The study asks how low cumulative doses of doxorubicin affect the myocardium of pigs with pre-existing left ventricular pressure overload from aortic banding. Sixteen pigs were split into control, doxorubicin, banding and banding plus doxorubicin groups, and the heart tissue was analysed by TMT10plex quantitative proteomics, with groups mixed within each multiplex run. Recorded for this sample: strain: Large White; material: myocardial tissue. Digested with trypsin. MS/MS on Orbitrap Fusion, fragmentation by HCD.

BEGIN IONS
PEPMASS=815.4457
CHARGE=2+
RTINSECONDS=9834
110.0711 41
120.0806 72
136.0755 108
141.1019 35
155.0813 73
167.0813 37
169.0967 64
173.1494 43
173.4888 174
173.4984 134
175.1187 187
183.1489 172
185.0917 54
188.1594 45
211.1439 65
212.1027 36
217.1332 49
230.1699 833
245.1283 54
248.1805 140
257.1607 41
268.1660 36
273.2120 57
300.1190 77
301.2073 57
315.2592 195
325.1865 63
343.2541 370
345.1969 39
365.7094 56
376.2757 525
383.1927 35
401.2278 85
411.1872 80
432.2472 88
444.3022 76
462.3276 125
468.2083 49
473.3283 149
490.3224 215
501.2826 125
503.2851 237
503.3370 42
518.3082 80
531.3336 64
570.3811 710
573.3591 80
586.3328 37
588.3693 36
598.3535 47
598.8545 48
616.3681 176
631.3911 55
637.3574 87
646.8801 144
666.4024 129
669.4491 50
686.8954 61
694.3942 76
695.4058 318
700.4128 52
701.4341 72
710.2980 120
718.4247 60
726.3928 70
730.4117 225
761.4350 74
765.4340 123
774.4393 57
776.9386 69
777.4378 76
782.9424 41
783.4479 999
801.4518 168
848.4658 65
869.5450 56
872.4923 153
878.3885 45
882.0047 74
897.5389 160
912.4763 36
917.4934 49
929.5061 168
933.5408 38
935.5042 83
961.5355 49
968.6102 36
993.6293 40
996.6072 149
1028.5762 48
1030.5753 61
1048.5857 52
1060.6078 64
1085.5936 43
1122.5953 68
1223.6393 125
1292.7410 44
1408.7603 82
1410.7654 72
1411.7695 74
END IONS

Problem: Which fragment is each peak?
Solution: 175.1187 = y1 +R, 518.3082 = y4 +PFV, 631.3911 = y5 +I, 718.4247 = y6 +S, 343.2541 = b1 +[+229.1629]-L, 444.3022 = b2 +T, 531.3336 = b3 +S, 694.3942 = b4 +Y, 765.4340 = b5 +A, 912.4763 = b6 +M[+15.9949], 257.1607 = y2-NH3, 501.2826 = y4-NH3, 700.4128 = y6-H2O, 872.4923 = y8-CH4SO, 1122.5953 = y10-CH4SO, 1223.6393 = y11-CH4SO, 848.4658 = b6-CH4SO, 935.5042 = b7-CH4SO, 1048.5857 = b8-CH4SO, 315.2592 = a1, 503.3370 = a3, 666.4024 = a4, 783.4479 = precursor-CH4SO²⁺, 120.0806 = F immonium, 136.0755 = Y immonium, 230.1699 = tag ion

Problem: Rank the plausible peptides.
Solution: [+229.1629]-LTSYAM[+15.9949]SIPFVR (confident, 99%)
Likely co-fragmented peptide: [+229.1629]-AMAINAAGVGPPSEPSDPAVAGDPIYPPGPPSRPEVK[+229.1629] (5+), giving 376.2757 = y1, 432.2472 = b2, 503.2851 = b3, 616.3681 = b4, 701.4341 = y4, 730.4117 = b5, 801.4518 = b6, 929.5061 = b8, 1028.5762 = b9, 1085.5936 = b10